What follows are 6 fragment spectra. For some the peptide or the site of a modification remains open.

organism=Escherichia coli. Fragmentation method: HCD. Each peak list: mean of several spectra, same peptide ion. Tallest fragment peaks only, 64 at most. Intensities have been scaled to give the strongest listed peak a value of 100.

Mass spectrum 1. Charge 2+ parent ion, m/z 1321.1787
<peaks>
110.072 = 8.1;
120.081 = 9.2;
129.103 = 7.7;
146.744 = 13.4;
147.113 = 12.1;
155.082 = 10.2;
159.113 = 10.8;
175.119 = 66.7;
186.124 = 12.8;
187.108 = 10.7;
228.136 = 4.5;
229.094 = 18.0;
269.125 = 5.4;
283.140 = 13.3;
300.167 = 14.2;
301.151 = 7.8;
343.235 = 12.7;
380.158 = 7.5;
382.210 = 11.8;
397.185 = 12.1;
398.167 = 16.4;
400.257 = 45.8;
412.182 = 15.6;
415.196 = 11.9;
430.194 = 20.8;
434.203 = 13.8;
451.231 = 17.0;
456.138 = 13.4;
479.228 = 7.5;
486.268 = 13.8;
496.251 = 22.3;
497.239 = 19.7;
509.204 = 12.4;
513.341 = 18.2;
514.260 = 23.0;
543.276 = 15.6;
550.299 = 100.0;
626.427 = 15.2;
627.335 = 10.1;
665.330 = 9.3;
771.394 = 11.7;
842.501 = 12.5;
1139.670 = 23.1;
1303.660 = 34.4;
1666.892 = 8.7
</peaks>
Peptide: SVGGNVVAQVTGM[Oxidation]GDNPSLSELIGPVK
Assignment confidence: 90%
Theoretical neutral mass: 2640.3429 Da
Matched intensity: 43%
Cleavages seen: 11 of 26
Ions assigned:
<peaks>
110.072 = 8.1 (unassigned);
120.081 = 9.2 (unassigned);
129.103 = 7.7 (y1-H2O);
146.744 = 13.4 (unassigned);
147.113 = 12.1 (y1);
155.082 = 10.2 (unassigned);
159.113 = 10.8 (a2);
175.119 = 66.7 (unassigned);
186.124 = 12.8 (unassigned);
187.108 = 10.7 (b2);
228.136 = 4.5 (unassigned);
229.094 = 18.0 (internal-GGN);
269.125 = 5.4 (unassigned);
283.140 = 13.3 (b4-H2O);
300.167 = 14.2 (unassigned);
301.151 = 7.8 (b4);
343.235 = 12.7 (y3);
380.158 = 7.5 (unassigned);
382.210 = 11.8 (unassigned);
397.185 = 12.1 (b5-H2O);
398.167 = 16.4 (b5-NH3);
400.257 = 45.8 (y4);
412.182 = 15.6 (unassigned);
415.196 = 11.9 (b5);
430.194 = 20.8 (unassigned);
434.203 = 13.8 (unassigned);
451.231 = 17.0 (unassigned);
456.138 = 13.4 (unassigned);
479.228 = 7.5 (unassigned);
486.268 = 13.8 (a6);
496.251 = 22.3 (b6-H2O);
497.239 = 19.7 (b6-NH3);
509.204 = 12.4 (unassigned);
513.341 = 18.2 (y5);
514.260 = 23.0 (b6);
543.276 = 15.6 (unassigned);
550.299 = 100.0 (unassigned);
626.427 = 15.2 (y6);
627.335 = 10.1 (internal-PSLSEL);
665.330 = 9.3 (unassigned);
771.394 = 11.7 (unassigned);
842.501 = 12.5 (y8);
1139.670 = 23.1 (y11);
1303.660 = 34.4 (unassigned);
1666.892 = 8.7 (unassigned)
</peaks>

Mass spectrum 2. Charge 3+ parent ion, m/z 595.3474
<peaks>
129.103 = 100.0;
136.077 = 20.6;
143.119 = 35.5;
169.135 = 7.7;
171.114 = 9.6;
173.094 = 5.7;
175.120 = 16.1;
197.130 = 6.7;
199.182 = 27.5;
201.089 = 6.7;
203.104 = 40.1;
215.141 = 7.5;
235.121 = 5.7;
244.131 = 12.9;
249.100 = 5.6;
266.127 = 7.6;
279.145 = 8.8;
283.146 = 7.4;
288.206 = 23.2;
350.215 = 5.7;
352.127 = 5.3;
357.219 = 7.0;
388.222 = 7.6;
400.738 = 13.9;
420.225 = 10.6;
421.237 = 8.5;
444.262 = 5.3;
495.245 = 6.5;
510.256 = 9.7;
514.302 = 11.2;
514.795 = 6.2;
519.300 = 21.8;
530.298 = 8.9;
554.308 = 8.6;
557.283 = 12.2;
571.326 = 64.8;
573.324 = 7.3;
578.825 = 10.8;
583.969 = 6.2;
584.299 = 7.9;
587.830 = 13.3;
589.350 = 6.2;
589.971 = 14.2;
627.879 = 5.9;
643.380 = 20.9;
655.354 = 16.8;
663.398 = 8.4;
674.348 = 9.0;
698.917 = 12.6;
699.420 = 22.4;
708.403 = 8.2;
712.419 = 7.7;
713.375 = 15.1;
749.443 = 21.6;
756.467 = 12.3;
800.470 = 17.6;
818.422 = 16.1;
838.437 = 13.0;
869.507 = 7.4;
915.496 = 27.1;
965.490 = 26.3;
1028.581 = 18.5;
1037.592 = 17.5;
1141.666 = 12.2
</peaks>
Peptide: TGKTAAILLDTKGPEIR
Assignment confidence: 99%
Theoretical neutral mass: 1783.0203 Da
Matched intensity: 38%
Cleavages seen: 13 of 16
Ions assigned:
<peaks>
129.103 = 100.0 (unassigned);
136.077 = 20.6 (unassigned);
143.119 = 35.5 (unassigned);
169.135 = 7.7 (unassigned);
171.114 = 9.6 (unassigned);
173.094 = 5.7 (unassigned);
175.120 = 16.1 (y1);
197.130 = 6.7 (unassigned);
199.182 = 27.5 (unassigned);
201.089 = 6.7 (unassigned);
203.104 = 40.1 (unassigned);
215.141 = 7.5 (unassigned);
235.121 = 5.7 (unassigned);
244.131 = 12.9 (internal-TAA);
249.100 = 5.6 (unassigned);
266.127 = 7.6 (unassigned);
279.145 = 8.8 (unassigned);
283.146 = 7.4 (unassigned);
288.206 = 23.2 (y2);
350.215 = 5.7 (y6 2+);
352.127 = 5.3 (unassigned);
357.219 = 7.0 (internal-TAAI);
388.222 = 7.6 (b4);
400.738 = 13.9 (y7 2+);
420.225 = 10.6 (unassigned);
421.237 = 8.5 (unassigned);
444.262 = 5.3 (unassigned);
495.245 = 6.5 (unassigned);
510.256 = 9.7 (unassigned);
514.302 = 11.2 (y4);
514.795 = 6.2 (y9 2+);
519.300 = 21.8 (unassigned);
530.298 = 8.9 (b6);
554.308 = 8.6 (unassigned);
557.283 = 12.2 (unassigned);
571.326 = 64.8 (y5);
573.324 = 7.3 (unassigned);
578.825 = 10.8 (unassigned);
583.969 = 6.2 (unassigned);
584.299 = 7.9 (unassigned);
587.830 = 13.3 (unassigned);
589.350 = 6.2 (parent-H2O 3+);
589.971 = 14.2 (unassigned);
627.879 = 5.9 (y11 2+);
643.380 = 20.9 (b7);
655.354 = 16.8 (unassigned);
663.398 = 8.4 (y12 2+);
674.348 = 9.0 (unassigned);
698.917 = 12.6 (y13 2+);
699.420 = 22.4 (y6);
708.403 = 8.2 (unassigned);
712.419 = 7.7 (unassigned);
713.375 = 15.1 (unassigned);
749.443 = 21.6 (y14 2+);
756.467 = 12.3 (b8);
800.470 = 17.6 (y7);
818.422 = 16.1 (unassigned);
838.437 = 13.0 (unassigned);
869.507 = 7.4 (unassigned);
915.496 = 27.1 (y8);
965.490 = 26.3 (unassigned);
1028.581 = 18.5 (y9);
1037.592 = 17.5 (unassigned);
1141.666 = 12.2 (y10)
</peaks>

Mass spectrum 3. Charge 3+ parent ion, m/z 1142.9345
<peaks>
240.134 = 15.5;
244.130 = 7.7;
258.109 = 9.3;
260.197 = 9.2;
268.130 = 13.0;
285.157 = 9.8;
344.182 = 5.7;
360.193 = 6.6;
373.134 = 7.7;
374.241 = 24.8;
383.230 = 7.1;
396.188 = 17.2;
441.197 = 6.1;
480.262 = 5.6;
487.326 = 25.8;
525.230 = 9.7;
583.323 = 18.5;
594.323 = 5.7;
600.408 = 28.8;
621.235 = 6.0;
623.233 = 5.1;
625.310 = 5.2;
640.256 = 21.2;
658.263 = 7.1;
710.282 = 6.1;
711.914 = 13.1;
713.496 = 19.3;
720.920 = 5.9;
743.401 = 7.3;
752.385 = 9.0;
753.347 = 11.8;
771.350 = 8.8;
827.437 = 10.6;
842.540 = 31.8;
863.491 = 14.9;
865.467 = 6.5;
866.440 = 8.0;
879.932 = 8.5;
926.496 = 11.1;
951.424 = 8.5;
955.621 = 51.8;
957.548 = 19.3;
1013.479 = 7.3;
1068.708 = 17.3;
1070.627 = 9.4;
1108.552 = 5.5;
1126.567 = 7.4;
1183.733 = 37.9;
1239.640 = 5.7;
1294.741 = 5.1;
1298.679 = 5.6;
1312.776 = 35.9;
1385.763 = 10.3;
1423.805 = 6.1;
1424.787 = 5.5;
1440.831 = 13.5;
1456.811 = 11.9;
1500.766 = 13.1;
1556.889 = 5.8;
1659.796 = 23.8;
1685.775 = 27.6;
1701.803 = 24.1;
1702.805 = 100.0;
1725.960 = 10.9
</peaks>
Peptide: TEVEIDGVLHEYSTKEGVQEDILEILLNLK
Assignment confidence: 90%
Theoretical neutral mass: 3425.7817 Da
Matched intensity: 42%
Cleavages seen: 12 of 29
Ions assigned:
<peaks>
240.134 = 15.5 (unassigned);
244.130 = 7.7 (unassigned);
258.109 = 9.3 (internal-QE);
260.197 = 9.2 (y2);
268.130 = 13.0 (unassigned);
285.157 = 9.8 (internal-GVQ);
344.182 = 5.7 (unassigned);
360.193 = 6.6 (unassigned);
373.134 = 7.7 (internal-QED);
374.241 = 24.8 (y3);
383.230 = 7.1 (unassigned);
396.188 = 17.2 (unassigned);
441.197 = 6.1 (b4-H2O);
480.262 = 5.6 (unassigned);
487.326 = 25.8 (y4);
525.230 = 9.7 (unassigned);
583.323 = 18.5 (unassigned);
594.323 = 5.7 (unassigned);
600.408 = 28.8 (y5);
621.235 = 6.0 (unassigned);
623.233 = 5.1 (unassigned);
625.310 = 5.2 (unassigned);
640.256 = 21.2 (unassigned);
658.263 = 7.1 (unassigned);
710.282 = 6.1 (unassigned);
711.914 = 13.1 (y12-H2O 2+);
713.496 = 19.3 (y6);
720.920 = 5.9 (y12 2+);
743.401 = 7.3 (unassigned);
752.385 = 9.0 (unassigned);
753.347 = 11.8 (unassigned);
771.350 = 8.8 (unassigned);
827.437 = 10.6 (unassigned);
842.540 = 31.8 (y7);
863.491 = 14.9 (y15 2+);
865.467 = 6.5 (unassigned);
866.440 = 8.0 (unassigned);
879.932 = 8.5 (unassigned);
926.496 = 11.1 (unassigned);
951.424 = 8.5 (unassigned);
955.621 = 51.8 (y8);
957.548 = 19.3 (unassigned);
1013.479 = 7.3 (unassigned);
1068.708 = 17.3 (y9);
1070.627 = 9.4 (unassigned);
1108.552 = 5.5 (unassigned);
1126.567 = 7.4 (unassigned);
1183.733 = 37.9 (y10);
1239.640 = 5.7 (unassigned);
1294.741 = 5.1 (unassigned);
1298.679 = 5.6 (unassigned);
1312.776 = 35.9 (y11);
1385.763 = 10.3 (unassigned);
1423.805 = 6.1 (y12-NH3);
1424.787 = 5.5 (y12-NH3 M+1);
1440.831 = 13.5 (y12);
1456.811 = 11.9 (unassigned);
1500.766 = 13.1 (unassigned);
1556.889 = 5.8 (unassigned);
1659.796 = 23.8 (unassigned);
1685.775 = 27.6 (unassigned);
1701.803 = 24.1 (unassigned);
1702.805 = 100.0 (unassigned);
1725.960 = 10.9 (y15)
</peaks>

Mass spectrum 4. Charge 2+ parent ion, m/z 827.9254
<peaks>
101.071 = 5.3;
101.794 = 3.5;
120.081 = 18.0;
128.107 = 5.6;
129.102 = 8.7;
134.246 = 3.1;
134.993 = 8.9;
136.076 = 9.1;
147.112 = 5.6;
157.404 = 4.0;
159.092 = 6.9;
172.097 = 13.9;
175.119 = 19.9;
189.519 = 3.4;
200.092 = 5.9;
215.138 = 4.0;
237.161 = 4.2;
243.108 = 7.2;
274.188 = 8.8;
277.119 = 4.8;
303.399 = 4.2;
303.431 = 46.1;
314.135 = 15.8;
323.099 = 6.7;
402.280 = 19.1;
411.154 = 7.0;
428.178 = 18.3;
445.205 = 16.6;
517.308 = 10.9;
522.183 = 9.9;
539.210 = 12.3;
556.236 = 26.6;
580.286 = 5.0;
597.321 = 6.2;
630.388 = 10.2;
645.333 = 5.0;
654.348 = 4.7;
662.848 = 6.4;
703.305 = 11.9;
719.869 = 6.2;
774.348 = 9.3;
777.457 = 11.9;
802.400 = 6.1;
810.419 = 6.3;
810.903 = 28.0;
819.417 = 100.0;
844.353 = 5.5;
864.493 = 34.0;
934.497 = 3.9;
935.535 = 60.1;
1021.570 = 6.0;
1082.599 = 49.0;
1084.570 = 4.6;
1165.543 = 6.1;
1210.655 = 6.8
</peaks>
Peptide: TLN[Deamidated]N[Deamidated]QFASFIDKVR
Assignment confidence: 99%
Theoretical neutral mass: 1653.8362 Da
Matched intensity: 52%
Cleavages seen: 11 of 13
Ions assigned:
<peaks>
101.071 = 5.3 (imm(Q));
101.794 = 3.5 (unassigned);
120.081 = 18.0 (imm(F));
128.107 = 5.6 (unassigned);
129.102 = 8.7 (unassigned);
134.246 = 3.1 (unassigned);
134.993 = 8.9 (unassigned);
136.076 = 9.1 (unassigned);
147.112 = 5.6 (unassigned);
157.404 = 4.0 (unassigned);
159.092 = 6.9 (unassigned);
172.097 = 13.9 (unassigned);
175.119 = 19.9 (y1);
189.519 = 3.4 (unassigned);
200.092 = 5.9 (unassigned);
215.138 = 4.0 (b2);
237.161 = 4.2 (unassigned);
243.108 = 7.2 (unassigned);
274.188 = 8.8 (y2);
277.119 = 4.8 (unassigned);
303.399 = 4.2 (unassigned);
303.431 = 46.1 (unassigned);
314.135 = 15.8 (unassigned);
323.099 = 6.7 (unassigned);
402.280 = 19.1 (y3);
411.154 = 7.0 (unassigned);
428.178 = 18.3 (unassigned);
445.205 = 16.6 (unassigned);
517.308 = 10.9 (y4);
522.183 = 9.9 (unassigned);
539.210 = 12.3 (unassigned);
556.236 = 26.6 (unassigned);
580.286 = 5.0 (unassigned);
597.321 = 6.2 (y10-NH3 2+);
630.388 = 10.2 (y5);
645.333 = 5.0 (unassigned);
654.348 = 4.7 (y11-H2O 2+);
662.848 = 6.4 (unassigned);
703.305 = 11.9 (b6-NH3);
719.869 = 6.2 (unassigned);
774.348 = 9.3 (unassigned);
777.457 = 11.9 (y6);
802.400 = 6.1 (unassigned);
810.419 = 6.3 (unassigned);
810.903 = 28.0 (unassigned);
819.417 = 100.0 (parent-NH3 2+);
844.353 = 5.5 (unassigned);
864.493 = 34.0 (y7);
934.497 = 3.9 (unassigned);
935.535 = 60.1 (y8);
1021.570 = 6.0 (unassigned);
1082.599 = 49.0 (y9);
1084.570 = 4.6 (unassigned);
1165.543 = 6.1 (unassigned);
1210.655 = 6.8 (y10)
</peaks>

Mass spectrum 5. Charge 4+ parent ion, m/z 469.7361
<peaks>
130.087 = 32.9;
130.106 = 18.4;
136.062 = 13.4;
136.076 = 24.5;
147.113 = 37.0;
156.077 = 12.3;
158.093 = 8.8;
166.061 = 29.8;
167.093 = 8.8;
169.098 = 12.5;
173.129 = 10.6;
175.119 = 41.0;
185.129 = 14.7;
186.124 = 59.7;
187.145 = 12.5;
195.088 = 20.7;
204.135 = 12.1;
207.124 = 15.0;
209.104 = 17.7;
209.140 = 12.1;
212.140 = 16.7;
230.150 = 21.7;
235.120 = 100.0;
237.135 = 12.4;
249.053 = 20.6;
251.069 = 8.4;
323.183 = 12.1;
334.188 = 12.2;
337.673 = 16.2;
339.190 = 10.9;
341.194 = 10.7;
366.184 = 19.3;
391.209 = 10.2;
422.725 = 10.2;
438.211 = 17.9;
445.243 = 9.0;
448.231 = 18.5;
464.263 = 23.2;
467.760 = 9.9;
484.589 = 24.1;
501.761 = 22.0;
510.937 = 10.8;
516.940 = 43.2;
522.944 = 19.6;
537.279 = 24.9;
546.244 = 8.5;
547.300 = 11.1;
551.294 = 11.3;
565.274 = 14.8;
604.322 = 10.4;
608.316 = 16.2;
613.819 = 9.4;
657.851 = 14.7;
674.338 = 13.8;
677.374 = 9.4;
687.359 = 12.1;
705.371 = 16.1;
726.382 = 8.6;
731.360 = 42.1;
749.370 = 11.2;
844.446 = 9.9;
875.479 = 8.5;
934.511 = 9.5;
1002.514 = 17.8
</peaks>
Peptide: TKPHVNVGTIGH[Phospho]VDHGK
Assignment confidence: 90%
Theoretical neutral mass: 1874.9152 Da
Matched intensity: 31%
Cleavages seen: 7 of 16
Ions assigned:
<peaks>
130.087 = 32.9 (y1-NH3);
130.106 = 18.4 (unassigned);
136.062 = 13.4 (unassigned);
136.076 = 24.5 (unassigned);
147.113 = 37.0 (y1);
156.077 = 12.3 (unassigned);
158.093 = 8.8 (unassigned);
166.061 = 29.8 (unassigned);
167.093 = 8.8 (unassigned);
169.098 = 12.5 (unassigned);
173.129 = 10.6 (unassigned);
175.119 = 41.0 (unassigned);
185.129 = 14.7 (unassigned);
186.124 = 59.7 (y2-H2O);
187.145 = 12.5 (unassigned);
195.088 = 20.7 (unassigned);
204.135 = 12.1 (y2);
207.124 = 15.0 (unassigned);
209.104 = 17.7 (unassigned);
209.140 = 12.1 (unassigned);
212.140 = 16.7 (b2-H2O);
230.150 = 21.7 (b2);
235.120 = 100.0 (unassigned);
237.135 = 12.4 (unassigned);
249.053 = 20.6 (unassigned);
251.069 = 8.4 (unassigned);
323.183 = 12.1 (y3-H2O);
334.188 = 12.2 (internal-PHV);
337.673 = 16.2 (unassigned);
339.190 = 10.9 (b6 2+);
341.194 = 10.7 (y3);
366.184 = 19.3 (unassigned);
391.209 = 10.2 (unassigned);
422.725 = 10.2 (unassigned);
438.211 = 17.9 (y4-H2O);
445.243 = 9.0 (parent-H3PO4 4+);
448.231 = 18.5 (internal-PHVN);
464.263 = 23.2 (b4);
467.760 = 9.9 (b9 2+);
484.589 = 24.1 (unassigned);
501.761 = 22.0 (unassigned);
510.937 = 10.8 (unassigned);
516.940 = 43.2 (unassigned);
522.944 = 19.6 (unassigned);
537.279 = 24.9 (y5-H2O);
546.244 = 8.5 (unassigned);
547.300 = 11.1 (internal-PHVNV);
551.294 = 11.3 (unassigned);
565.274 = 14.8 (unassigned);
604.322 = 10.4 (internal-PHVNVG);
608.316 = 16.2 (unassigned);
613.819 = 9.4 (unassigned);
657.851 = 14.7 (unassigned);
674.338 = 13.8 (unassigned);
677.374 = 9.4 (b6);
687.359 = 12.1 (unassigned);
705.371 = 16.1 (unassigned);
726.382 = 8.6 (unassigned);
731.360 = 42.1 (unassigned);
749.370 = 11.2 (unassigned);
844.446 = 9.9 (unassigned);
875.479 = 8.5 (unassigned);
934.511 = 9.5 (b9);
1002.514 = 17.8 (unassigned)
</peaks>

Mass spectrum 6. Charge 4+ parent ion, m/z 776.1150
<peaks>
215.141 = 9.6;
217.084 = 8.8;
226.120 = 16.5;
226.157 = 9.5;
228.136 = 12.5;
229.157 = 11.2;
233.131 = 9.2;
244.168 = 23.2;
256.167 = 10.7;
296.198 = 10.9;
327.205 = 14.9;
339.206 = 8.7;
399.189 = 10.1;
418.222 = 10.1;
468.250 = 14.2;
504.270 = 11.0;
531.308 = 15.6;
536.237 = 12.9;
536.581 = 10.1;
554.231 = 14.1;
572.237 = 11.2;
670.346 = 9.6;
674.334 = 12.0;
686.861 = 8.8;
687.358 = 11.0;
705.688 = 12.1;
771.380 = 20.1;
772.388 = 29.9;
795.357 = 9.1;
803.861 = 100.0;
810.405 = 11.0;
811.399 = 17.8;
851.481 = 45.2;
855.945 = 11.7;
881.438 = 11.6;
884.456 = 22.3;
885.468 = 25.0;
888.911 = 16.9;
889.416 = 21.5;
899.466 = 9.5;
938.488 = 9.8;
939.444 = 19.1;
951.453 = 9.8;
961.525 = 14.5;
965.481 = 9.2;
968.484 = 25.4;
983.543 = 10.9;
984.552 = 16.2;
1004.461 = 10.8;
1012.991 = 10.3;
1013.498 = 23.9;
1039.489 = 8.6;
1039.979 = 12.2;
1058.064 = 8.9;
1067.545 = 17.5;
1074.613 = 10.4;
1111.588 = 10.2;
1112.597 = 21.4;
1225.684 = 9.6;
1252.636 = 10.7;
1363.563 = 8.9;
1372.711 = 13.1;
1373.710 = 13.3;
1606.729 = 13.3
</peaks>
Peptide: TM[Oxidation]DIGGDKELPYMN[Deamidated]FPKEENPFLGWR
Assignment confidence: 40%
Alternatives: TM[Oxidation]DIGGDKELPYMNFPKEEN[Deamidated]PFLGWR 15%; TMDIGGDKELPYM[Oxidation]N[Deamidated]FPKEENPFLGWR 5%
Ions assigned (top candidate):
<peaks>
215.141 = 9.6 (unassigned);
217.084 = 8.8 (unassigned);
226.120 = 16.5 (unassigned);
226.157 = 9.5 (unassigned);
228.136 = 12.5 (unassigned);
229.157 = 11.2 (unassigned);
233.131 = 9.2 (unassigned);
244.168 = 23.2 (unassigned);
256.167 = 10.7 (unassigned);
296.198 = 10.9 (unassigned);
327.205 = 14.9 (unassigned);
339.206 = 8.7 (unassigned);
399.189 = 10.1 (unassigned);
418.222 = 10.1 (y3);
468.250 = 14.2 (unassigned);
504.270 = 11.0 (unassigned);
531.308 = 15.6 (y4);
536.237 = 12.9 (unassigned);
536.581 = 10.1 (unassigned);
554.231 = 14.1 (unassigned);
572.237 = 11.2 (unassigned);
670.346 = 9.6 (unassigned);
674.334 = 12.0 (unassigned);
686.861 = 8.8 (y11 2+);
687.358 = 11.0 (y11 2+ M+1);
705.688 = 12.1 (unassigned);
771.380 = 20.1 (unassigned);
772.388 = 29.9 (unassigned);
795.357 = 9.1 (unassigned);
803.861 = 100.0 (unassigned);
810.405 = 11.0 (unassigned);
811.399 = 17.8 (unassigned);
851.481 = 45.2 (unassigned);
855.945 = 11.7 (unassigned);
881.438 = 11.6 (unassigned);
884.456 = 22.3 (unassigned);
885.468 = 25.0 (unassigned);
888.911 = 16.9 (unassigned);
889.416 = 21.5 (unassigned);
899.466 = 9.5 (unassigned);
938.488 = 9.8 (unassigned);
939.444 = 19.1 (unassigned);
951.453 = 9.8 (unassigned);
961.525 = 14.5 (unassigned);
965.481 = 9.2 (unassigned);
968.484 = 25.4 (unassigned);
983.543 = 10.9 (unassigned);
984.552 = 16.2 (unassigned);
1004.461 = 10.8 (unassigned);
1012.991 = 10.3 (unassigned);
1013.498 = 23.9 (y16 2+);
1039.489 = 8.6 (unassigned);
1039.979 = 12.2 (unassigned);
1058.064 = 8.9 (unassigned);
1067.545 = 17.5 (unassigned);
1074.613 = 10.4 (unassigned);
1111.588 = 10.2 (unassigned);
1112.597 = 21.4 (unassigned);
1225.684 = 9.6 (unassigned);
1252.636 = 10.7 (unassigned);
1363.563 = 8.9 (unassigned);
1372.711 = 13.1 (y11);
1373.710 = 13.3 (y11 M+1);
1606.729 = 13.3 (unassigned)
</peaks>